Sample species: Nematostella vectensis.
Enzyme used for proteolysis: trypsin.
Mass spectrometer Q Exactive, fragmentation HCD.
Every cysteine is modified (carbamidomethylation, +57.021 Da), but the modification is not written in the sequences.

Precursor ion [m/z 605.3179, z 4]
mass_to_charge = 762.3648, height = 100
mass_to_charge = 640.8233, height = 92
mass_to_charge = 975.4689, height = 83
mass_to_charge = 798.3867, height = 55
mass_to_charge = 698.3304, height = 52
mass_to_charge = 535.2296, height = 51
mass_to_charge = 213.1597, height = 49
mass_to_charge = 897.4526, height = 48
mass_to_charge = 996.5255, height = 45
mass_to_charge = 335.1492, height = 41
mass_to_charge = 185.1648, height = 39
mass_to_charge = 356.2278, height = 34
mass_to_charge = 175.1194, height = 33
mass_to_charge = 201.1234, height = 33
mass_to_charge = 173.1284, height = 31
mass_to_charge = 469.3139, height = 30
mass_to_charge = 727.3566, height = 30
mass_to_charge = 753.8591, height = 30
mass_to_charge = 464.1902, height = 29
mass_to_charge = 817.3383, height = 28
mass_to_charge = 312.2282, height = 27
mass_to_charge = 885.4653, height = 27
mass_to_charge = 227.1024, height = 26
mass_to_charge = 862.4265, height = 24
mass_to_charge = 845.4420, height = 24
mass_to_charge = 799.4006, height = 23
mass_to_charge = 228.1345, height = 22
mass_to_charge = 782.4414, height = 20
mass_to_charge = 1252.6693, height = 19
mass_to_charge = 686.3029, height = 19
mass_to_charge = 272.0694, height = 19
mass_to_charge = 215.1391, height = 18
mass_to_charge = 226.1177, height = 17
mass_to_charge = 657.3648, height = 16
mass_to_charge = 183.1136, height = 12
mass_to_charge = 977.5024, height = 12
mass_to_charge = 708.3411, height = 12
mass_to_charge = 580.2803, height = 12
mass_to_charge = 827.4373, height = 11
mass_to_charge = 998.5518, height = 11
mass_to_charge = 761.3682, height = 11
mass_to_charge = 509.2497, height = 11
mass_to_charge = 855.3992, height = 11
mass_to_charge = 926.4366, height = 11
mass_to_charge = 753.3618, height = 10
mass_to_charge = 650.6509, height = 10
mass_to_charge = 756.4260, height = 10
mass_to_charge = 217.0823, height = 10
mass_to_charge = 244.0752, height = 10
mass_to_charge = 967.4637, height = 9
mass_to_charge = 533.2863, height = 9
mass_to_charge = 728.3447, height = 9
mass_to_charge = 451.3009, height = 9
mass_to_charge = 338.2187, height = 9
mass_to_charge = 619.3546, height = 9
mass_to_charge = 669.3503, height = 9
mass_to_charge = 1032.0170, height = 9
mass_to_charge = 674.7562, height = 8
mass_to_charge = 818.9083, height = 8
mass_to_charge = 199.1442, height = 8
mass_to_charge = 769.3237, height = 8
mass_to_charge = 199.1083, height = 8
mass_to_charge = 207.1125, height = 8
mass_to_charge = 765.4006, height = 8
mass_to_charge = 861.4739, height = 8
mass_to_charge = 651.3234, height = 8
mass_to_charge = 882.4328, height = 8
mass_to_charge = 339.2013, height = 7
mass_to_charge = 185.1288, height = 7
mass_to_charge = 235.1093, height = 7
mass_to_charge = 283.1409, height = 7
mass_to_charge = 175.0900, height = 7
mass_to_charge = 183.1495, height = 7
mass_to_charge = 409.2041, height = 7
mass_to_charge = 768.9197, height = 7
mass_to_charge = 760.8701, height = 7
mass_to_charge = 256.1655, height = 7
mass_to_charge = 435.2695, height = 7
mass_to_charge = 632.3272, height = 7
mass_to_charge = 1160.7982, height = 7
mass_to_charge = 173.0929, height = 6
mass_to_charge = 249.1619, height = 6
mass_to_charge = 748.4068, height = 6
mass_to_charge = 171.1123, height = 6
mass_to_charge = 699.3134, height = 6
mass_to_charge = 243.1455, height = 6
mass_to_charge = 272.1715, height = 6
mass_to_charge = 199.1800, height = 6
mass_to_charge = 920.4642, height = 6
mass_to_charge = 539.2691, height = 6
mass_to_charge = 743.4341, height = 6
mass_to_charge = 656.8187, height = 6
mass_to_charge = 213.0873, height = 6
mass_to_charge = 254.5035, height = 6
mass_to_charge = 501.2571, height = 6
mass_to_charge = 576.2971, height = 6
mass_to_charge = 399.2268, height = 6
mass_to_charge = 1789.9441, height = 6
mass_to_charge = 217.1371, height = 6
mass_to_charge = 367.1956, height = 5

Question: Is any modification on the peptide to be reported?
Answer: No, there is none to report.

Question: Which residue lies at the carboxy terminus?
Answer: Arginine, symbol R.

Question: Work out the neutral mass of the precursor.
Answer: Result 2417.242 Da; calc: (m/z − 1.00728) × 4.

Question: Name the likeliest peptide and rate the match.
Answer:
  INKLPESLQDIRELAYAECR	very high

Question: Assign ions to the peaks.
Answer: y12²⁺ 762.3648; y10²⁺ 640.8233; y16²⁺ 975.4689; y11²⁺ 698.3304; y4 535.2296; y2 335.1492; b3 356.2278; y1 175.1194; int SL 201.1234; int SL-CO 173.1284; b4 469.3139; y12-NH3²⁺ 753.8591; y3 464.1902; int PE 227.1024; y14²⁺ 862.4265; b2 228.1345; b7 782.4414; int SL-H2O 183.1136; y12-H2O²⁺ 753.3618; y16³⁺ 650.6509; int ES 217.0823; b4-H2O 451.3009; b3-H2O 338.2187; y17²⁺ 1032.0170; y13²⁺ 818.9083; y6 769.3237; int PE-CO 199.1083; int AY-CO 207.1125; b3-NH3 339.2013; int LA 185.1288; int AY 235.1093; b13²⁺ 768.9197; int NK 243.1455

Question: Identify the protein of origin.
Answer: Vitellogenin (NEMVEDRAFT_v1g205229, A7S177), residues 1302 to 1321.